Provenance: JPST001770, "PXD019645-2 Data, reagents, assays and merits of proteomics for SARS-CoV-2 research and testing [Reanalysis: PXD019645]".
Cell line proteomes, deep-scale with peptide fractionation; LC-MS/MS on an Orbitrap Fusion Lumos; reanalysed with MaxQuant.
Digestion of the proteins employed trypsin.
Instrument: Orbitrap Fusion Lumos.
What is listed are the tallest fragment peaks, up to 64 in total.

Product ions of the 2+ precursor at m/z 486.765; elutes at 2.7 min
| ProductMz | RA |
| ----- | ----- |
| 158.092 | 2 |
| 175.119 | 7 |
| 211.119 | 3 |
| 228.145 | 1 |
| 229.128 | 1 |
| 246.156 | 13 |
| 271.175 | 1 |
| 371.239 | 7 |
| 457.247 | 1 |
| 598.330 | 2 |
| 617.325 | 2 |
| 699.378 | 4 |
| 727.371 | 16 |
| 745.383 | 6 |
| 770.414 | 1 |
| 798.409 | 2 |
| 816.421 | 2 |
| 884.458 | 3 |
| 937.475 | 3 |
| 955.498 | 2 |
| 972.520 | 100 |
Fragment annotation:
y(1)-NH3	158.092
y(1)	175.119
b(2)-NH3	211.119
b(2)	228.145
y(2)-NH3	229.128
y(2)	246.156
b(5)	598.330
y(5)	617.325
a(6)	699.378
b(6)	727.371
y(6)	745.383
a(7)	770.414
b(7)	798.409
y(7)-NH3	884.458
precursor	972.520
Call: ARQELEAR
Confidence in the match: confident
Molecular formula: C39H69N15O14
Calculated monoisotopic mass: 971.5148 Da
Share of listed intensity explained: 91%
Backbone bonds with an ion: 5 of 7
Residues whose order the peaks leave open: A1-R2, E4-L5